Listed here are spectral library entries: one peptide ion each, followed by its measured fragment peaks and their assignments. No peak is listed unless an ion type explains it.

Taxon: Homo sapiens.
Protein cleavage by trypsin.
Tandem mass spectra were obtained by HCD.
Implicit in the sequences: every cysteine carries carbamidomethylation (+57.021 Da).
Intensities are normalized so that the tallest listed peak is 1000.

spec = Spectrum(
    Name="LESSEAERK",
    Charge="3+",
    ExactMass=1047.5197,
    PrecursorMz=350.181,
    msms={102.055: (476, "imm E"), 129.102: (700, "y1-H2O"), 147.076: (276, "internal SS-CO"), 147.113: (124, "y1"), 175.071: (277, "internal SS"), 189.087: (129, "internal ES-CO"), 199.072: (161, "internal ES-H2O"), 215.138: (696, "a2"), 217.082: (168, "internal ES"), 243.136: (77, "b2"), 303.213: (151, "y2"), 360.187: (411, "y6(2+)"), 394.699: (143, "y7-H2O(2+)"), 403.703: (1000, "y7(2+)"), 432.254: (304, "y3"), 459.220: (851, "y8-H2O(2+)"), 468.224: (416, "y8(2+)"), 503.291: (856, "y4"), 614.317: (154, "y5-H2O"), 632.334: (453, "y5"), 719.370: (265, "y6")}
)
Confidence: near certain

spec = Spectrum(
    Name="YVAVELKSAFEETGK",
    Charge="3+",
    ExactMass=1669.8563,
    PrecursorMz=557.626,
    msms={120.081: (45, "imm F"), 129.102: (304, "y1-H2O"), 130.086: (43, "y1-NH3"), 136.076: (945, "imm Y"), 143.118: (249, "internal VA-CO"), 147.113: (65, "y1"), 171.113: (263, "internal VA"), 186.124: (28, "y2-H2O"), 201.123: (15, "internal VE-CO"), 204.134: (76, "y2"), 215.139: (321, "internal EL-CO"), 229.119: (37, "internal VE"), 235.144: (1000, "a2"), 242.185: (59, "internal LK"), 243.133: (40, "internal EL"), 263.138: (192, "b2"), 277.117: (17, "internal FE"), 287.171: (14, "y3-H2O"), 300.155: (231, "internal AVE"), 305.182: (162, "y3"), 334.175: (50, "b3"), 413.237: (36, "internal AVEL"), 416.215: (32, "y4-H2O"), 434.226: (51, "y4"), 498.753: (51, "y9(2+)"), 545.261: (26, "y5-H2O"), 555.292: (52, "y10(2+)"), 563.270: (79, "y5"), 610.810: (112, "b11-NH3(2+)"), 619.816: (17, "y11(2+)"), 669.350: (44, "y12(2+)"), 692.328: (32, "y6-H2O"), 704.869: (169, "y13(2+)"), 710.331: (84, "y6"), 781.368: (97, "y7"), 850.395: (47, "y8-H2O"), 868.403: (365, "y8"), 978.478: (14, "y9-H2O"), 996.497: (135, "y9"), 1109.586: (77, "y10"), 1220.618: (13, "b11-NH3"), 1238.619: (41, "y11")}
)
Confidence: near certain

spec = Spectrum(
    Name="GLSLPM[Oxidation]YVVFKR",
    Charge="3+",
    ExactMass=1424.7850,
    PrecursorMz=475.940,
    msms={120.082: (31, "imm F"), 143.119: (529, "a2"), 153.104: (32, "b2-H2O"), 171.114: (133, "b2"), 173.130: (187, "internal LS-CO"), 175.120: (60, "y1"), 201.125: (45, "internal LS"), 240.136: (103, "b3-H2O"), 245.097: (128, "internal PM[Oxidation]"), 258.147: (65, "b3"), 450.286: (63, "y3"), 496.294: (381, "y8-CH4SO(2+)"), 528.293: (1000, "y8(2+)"), 549.353: (168, "y4"), 648.429: (37, "y5"), 811.489: (281, "y6"), 991.576: (61, "y8-CH4SO"), 1055.570: (56, "y8")}
)
Confidence: near certain

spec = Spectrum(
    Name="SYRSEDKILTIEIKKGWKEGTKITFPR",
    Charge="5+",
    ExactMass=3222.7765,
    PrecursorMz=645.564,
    msms={158.093: (252, "y1-NH3"), 175.119: (117, "y1"), 187.144: (503, "internal LT-CO"), 197.129: (108, "internal LT-H2O"), 199.181: (191, "internal IL-CO"), 215.139: (406, "internal LT"), 223.108: (389, "a2"), 227.175: (87, "internal IL"), 242.186: (146, "internal KI"), 243.134: (222, "internal IE"), 244.131: (89, "internal DK"), 255.145: (195, "y2-NH3"), 257.197: (90, "internal KK"), 272.172: (234, "y2"), 344.181: (230, "internal TIE"), 407.204: (154, "b3"), 419.240: (242, "y3"), 424.698: (89, "b7-H2O(2+)"), 433.704: (112, "b7(2+)"), 457.266: (178, "internal LTIE"), 460.272: (133, "y8(2+)"), 481.241: (664, "b8-H2O(2+)"), 490.246: (645, "b8(2+)"), 500.298: (87, "internal KKGW"), 520.288: (1000, "y4"), 546.788: (136, "b9(2+)"), 588.841: (92, "y10(2+)"), 595.283: (122, "a5"), 597.022: (115, "y15(3+)"), 623.278: (356, "b5"), 633.372: (637, "y5"), 677.731: (111, "y17(3+)"), 710.391: (270, "y12(2+)"), 711.406: (313, "y18(3+)"), 738.305: (850, "b6"), 749.107: (251, "y19(3+)"), 761.469: (127, "y6"), 774.442: (288, "y13(2+)"), 774.939: (309, "y13(2+)+i"), 838.487: (141, "y14(2+)"), 838.986: (174, "y14(2+)+i"), 866.400: (492, "b7"), 895.029: (89, "y15(2+)"), 919.536: (195, "y8"), 959.549: (94, "y16(2+)"), 960.051: (123, "y16(2+)+i"), 1048.578: (150, "y9")}
)
Confidence: near certain